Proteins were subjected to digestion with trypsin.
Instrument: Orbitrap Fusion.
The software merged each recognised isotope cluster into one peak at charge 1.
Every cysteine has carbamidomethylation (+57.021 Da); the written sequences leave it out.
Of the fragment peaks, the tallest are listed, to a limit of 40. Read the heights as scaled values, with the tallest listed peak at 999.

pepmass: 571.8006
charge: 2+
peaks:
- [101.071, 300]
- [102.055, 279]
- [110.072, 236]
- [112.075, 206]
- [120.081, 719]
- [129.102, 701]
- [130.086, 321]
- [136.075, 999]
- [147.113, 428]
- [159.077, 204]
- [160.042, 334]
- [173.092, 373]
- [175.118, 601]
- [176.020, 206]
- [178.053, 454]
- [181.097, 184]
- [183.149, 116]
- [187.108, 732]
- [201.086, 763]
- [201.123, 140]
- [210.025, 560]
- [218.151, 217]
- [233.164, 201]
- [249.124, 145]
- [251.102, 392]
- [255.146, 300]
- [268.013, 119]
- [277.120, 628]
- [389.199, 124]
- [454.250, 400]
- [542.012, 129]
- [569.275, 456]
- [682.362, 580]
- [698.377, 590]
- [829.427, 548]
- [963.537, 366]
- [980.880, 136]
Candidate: AELFLDAHAR
Estimated confidence: very strong, 99%
Elemental formula: C51H79N15O15
Mass error: -1.2 ppm
Backbone bonds with an ion: 6 of 9
Observed mass: 1141.587 Da
Peak labels:
  102.055 E immonium
  110.072 H immonium
  120.081 F immonium
  173.092 a2
  175.118 y1
  201.086 b2
  454.250 y4
  569.275 y5
  682.362 y6
  829.427 y7